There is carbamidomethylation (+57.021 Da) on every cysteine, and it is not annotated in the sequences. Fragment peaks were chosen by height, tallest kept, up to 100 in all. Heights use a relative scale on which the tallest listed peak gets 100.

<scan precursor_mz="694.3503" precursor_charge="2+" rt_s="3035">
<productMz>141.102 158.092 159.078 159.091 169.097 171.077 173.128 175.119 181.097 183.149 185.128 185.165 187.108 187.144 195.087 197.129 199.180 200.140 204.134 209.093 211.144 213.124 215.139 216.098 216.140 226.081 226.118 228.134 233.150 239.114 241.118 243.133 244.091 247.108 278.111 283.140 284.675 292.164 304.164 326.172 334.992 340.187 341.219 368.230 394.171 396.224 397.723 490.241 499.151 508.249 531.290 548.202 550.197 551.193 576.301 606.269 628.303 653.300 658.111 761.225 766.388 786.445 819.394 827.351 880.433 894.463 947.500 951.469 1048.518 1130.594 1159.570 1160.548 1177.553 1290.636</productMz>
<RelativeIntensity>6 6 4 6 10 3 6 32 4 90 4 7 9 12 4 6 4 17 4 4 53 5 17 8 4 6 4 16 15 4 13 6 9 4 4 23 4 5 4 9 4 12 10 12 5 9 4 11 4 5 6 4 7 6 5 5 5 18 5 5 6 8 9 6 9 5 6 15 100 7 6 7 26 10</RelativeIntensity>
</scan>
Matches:
1. PLEPANIYWER	99%
Mods: none | Calculated monoisotopic mass: 1386.6932 Da | Matched intensity: 63% | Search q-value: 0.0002 | Protein: Eburicol 14-alpha-demethylase (MMYC01_202883, A0A175W9Q1) | Protein positions: 515-525 | Organism: Madurella mycetomatis | Measured neutral mass: 1386.686 Da
Interpreted peaks: 1048.518: y8, 183.149: a2, 211.144: b2, 175.119: y1, 1177.553: y9, 283.140: int PAN, 653.300: y4, 200.140: int NI-CO, 215.139: int LE-CO, 228.134: int NI, 951.469: y7, 340.187: b3, 490.241: y3, 169.097: int PA, 1290.636: y10, 880.433: y6, 396.224: int PANI, 1160.548: y9-NH3, 243.133: int LE, 141.102: int PA-CO, 766.388: y5, 158.092: y1-NH3, 159.091: immonium W, 216.140: int LE-CO M+1, 304.164: y2

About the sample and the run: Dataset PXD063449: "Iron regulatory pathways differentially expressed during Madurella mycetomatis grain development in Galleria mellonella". This sample is of Madurella mycetomatis origin. The peptides come from proteins digested with trypsin. Which instrument and fragmentation? Q Exactive and HCD.